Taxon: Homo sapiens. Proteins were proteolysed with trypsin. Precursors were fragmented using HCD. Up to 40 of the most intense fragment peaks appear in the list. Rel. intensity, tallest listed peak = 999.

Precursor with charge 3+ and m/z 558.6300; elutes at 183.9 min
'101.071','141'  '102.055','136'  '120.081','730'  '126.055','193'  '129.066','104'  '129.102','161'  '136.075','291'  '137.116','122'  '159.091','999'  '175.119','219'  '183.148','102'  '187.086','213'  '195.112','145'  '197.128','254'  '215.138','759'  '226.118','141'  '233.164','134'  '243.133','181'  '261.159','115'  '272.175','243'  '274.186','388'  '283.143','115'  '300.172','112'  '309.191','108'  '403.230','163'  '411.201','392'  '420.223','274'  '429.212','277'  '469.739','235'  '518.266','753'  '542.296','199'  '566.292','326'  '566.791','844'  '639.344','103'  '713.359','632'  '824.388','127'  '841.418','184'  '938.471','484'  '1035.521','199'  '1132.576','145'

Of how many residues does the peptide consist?
The peptide has 13 residues.

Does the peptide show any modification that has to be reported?
Negative.

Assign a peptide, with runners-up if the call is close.
* EIWLPPPQFYEVR (prob. 0.99)

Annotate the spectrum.
175.119 y1, 274.186 y2, 403.230 y3, 566.292 y4, 713.359 y5, 841.418 y6, 938.471 y7, 469.739 y7 2+, 1035.521 y8, 518.266 y8 2+, 1132.576 y9, 566.791 y9 2+, 243.133 b2, 429.212 b3, 542.296 b4, 639.344 b5, 824.388 y6-NH3, 411.201 b3-H2O, 102.055 a1, 215.138 a2, 195.112 internal PP, 226.118 internal PQ, 272.175 internal IW-CO, 300.172 internal IW, 420.223 internal PPPQ, 101.071 Imm-Q, 120.081 Imm-F, 136.075 Imm-Y, 159.091 Imm-W

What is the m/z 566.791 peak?
Identity of m/z 566.791: y9 2+ - the last 9 residues (PPPQFYEVR), charge 2+.

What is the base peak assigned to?
Ion Imm-W is the peak at m/z 159.091: the immonium ion of tryptophan.

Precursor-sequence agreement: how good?
The m/z should be 558.6277 in theory, so the error is +4.1 ppm.